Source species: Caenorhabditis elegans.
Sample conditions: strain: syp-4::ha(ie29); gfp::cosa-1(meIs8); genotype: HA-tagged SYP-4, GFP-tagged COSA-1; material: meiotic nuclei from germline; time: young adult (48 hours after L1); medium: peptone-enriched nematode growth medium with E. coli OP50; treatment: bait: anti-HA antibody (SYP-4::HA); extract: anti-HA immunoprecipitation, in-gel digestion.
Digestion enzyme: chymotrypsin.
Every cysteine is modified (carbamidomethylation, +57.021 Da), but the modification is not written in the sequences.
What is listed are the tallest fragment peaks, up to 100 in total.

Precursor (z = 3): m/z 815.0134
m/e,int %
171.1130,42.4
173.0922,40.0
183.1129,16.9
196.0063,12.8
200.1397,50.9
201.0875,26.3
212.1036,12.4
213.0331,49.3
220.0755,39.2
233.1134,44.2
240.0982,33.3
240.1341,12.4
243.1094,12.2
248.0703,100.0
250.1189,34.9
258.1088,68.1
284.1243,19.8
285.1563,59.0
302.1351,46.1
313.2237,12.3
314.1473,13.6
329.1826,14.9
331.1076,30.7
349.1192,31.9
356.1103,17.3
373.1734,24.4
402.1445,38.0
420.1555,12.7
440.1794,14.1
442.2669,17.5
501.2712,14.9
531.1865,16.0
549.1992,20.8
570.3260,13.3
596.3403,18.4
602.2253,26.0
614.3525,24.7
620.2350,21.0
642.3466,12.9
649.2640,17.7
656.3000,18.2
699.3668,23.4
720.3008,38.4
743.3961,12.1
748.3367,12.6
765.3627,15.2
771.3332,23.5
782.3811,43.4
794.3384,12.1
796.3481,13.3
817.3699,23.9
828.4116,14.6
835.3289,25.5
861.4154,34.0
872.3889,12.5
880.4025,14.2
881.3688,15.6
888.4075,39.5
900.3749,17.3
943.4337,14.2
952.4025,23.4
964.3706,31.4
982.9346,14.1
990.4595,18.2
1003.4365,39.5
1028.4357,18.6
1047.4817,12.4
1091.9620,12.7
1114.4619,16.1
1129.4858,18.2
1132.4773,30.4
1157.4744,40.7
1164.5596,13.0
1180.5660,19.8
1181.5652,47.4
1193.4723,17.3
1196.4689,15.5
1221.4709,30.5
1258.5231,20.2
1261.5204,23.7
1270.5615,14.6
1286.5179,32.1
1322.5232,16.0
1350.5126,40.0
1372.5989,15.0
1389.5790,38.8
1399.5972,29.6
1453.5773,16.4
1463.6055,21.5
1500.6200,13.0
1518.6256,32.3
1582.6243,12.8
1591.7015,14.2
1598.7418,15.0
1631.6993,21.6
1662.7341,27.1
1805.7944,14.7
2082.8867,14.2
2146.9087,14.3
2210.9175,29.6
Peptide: SCTAEAKIEGAEEDASRM[Oxidation]EEVD (confidence 0.99)
Modifications: oxidation on M18
Molecular formula: C95H155N27O44S2
Monoisotopic mass: 2442.0163 Da
Mass error: +0.9 ppm
Share of listed intensity explained: 44%
Cleavage: one end was not made by the enzyme
Order taken from the database: S1-C2, A11-E12, E13-D14, M18-E20, V21-D22
Peak annotations:
a2: 220.08
y2: 233.11
int. EGA-H2O: 240.10
b2: 248.07
int. EGA: 258.11
int. TAE-H2O: 284.12
int. TAE: 302.14
int. AKI: 313.22
int. EAK: 329.18
b3-H2O: 331.11
b3: 349.12
int. TAEA: 373.17
b4-H2O: 402.14
b4: 420.16
int. EAKI: 442.27
b5-H2O: 531.19
b5: 549.20
b6-H2O: 602.23
b6: 620.24
b7: 748.34
y6: 794.34
y7-CH4SO: 817.37
b8: 861.42
y7: 881.37
y8-CH4SO: 888.41
y8: 952.40
b9: 990.46
y18-H2O++: 1003.44
b10: 1047.48
y10-CH4SO: 1132.48
y10: 1196.47
y11-CH4SO: 1261.52
y13-CH4SO: 1389.58
y13: 1453.58
y14-CH4SO: 1518.63
y14: 1582.62
b16-H2O: 1631.70
b17: 1805.79
b20: 2210.92